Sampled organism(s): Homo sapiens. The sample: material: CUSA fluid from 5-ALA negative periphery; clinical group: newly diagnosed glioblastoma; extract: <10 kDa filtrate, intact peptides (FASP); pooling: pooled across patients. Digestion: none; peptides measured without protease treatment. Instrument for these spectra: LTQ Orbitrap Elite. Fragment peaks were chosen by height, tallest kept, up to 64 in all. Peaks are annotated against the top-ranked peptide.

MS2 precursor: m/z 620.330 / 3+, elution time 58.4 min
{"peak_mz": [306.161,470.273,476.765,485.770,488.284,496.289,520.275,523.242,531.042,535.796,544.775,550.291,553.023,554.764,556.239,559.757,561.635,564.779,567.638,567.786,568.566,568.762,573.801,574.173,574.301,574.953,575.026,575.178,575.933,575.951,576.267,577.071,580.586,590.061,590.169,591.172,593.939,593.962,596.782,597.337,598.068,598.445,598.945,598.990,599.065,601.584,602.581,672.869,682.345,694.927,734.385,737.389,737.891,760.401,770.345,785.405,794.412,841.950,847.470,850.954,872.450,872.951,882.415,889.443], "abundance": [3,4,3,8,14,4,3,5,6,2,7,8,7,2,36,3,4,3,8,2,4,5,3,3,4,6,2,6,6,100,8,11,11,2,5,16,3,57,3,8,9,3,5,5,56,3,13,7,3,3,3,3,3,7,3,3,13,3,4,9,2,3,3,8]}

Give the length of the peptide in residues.
The peptide is 16 residues long.

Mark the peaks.
| m/z | ion |
|---|---|
| 476.765 | b9-H2O++ |
| 485.770 | b9++ |
| 496.289 | y4 |
| 550.291 | b10++ |
| 567.638 | y14+++ |
| 573.801 | y9++ |
| 597.337 | y5 |
| 672.869 | y11++ |
| 682.345 | b12++ |
| 737.389 | y12++ |
| 737.891 | y12++ isotope |
| 760.401 | y6 |
| 785.405 | y13-H2O++ |
| 794.412 | y13++ |
| 841.950 | y14-H2O++ |
| 850.954 | y14++ |
| 889.443 | y7 |

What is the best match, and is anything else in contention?
SAINEVVTREYTINIH - high